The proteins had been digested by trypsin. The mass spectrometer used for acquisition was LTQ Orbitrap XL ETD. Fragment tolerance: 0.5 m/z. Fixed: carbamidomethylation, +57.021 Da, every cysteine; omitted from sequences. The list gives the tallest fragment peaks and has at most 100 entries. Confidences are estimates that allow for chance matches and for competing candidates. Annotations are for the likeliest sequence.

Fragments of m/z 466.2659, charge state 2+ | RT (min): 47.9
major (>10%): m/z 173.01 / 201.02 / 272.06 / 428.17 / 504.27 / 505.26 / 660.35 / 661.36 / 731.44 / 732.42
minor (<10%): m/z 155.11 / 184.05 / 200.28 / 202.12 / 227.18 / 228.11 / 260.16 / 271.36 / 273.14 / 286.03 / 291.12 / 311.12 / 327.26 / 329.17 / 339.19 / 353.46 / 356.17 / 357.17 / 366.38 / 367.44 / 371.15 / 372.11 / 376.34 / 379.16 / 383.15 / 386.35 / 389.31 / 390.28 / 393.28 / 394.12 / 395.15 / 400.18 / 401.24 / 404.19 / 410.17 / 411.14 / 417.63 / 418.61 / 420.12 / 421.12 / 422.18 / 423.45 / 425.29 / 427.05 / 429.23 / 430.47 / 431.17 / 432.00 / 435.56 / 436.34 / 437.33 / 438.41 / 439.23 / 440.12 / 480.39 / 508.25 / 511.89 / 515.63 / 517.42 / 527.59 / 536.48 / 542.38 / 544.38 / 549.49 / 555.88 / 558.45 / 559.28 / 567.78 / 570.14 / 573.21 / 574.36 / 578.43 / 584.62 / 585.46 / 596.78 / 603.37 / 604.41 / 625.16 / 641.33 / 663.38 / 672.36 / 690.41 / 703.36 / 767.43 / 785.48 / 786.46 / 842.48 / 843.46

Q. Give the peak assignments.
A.
ion	m/z
a2	173.01
b2	201.02
b3	272.06
b4	329.17
y7^2	366.38
a5	400.18
b5-H2O	410.17
b5-H2O M+1	411.14
b5	428.17
b5 M+1	429.23
y4	504.27
y4 M+1	505.26
y5	603.37
y5 M+1	604.41
y6	660.35
y6 M+1	661.36
y7	731.44
y7 M+1	732.42
b8	785.48
b8 M+1	786.46
y8-H2O	842.48

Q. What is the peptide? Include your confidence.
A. {"AEAGVPFLK": "99%"}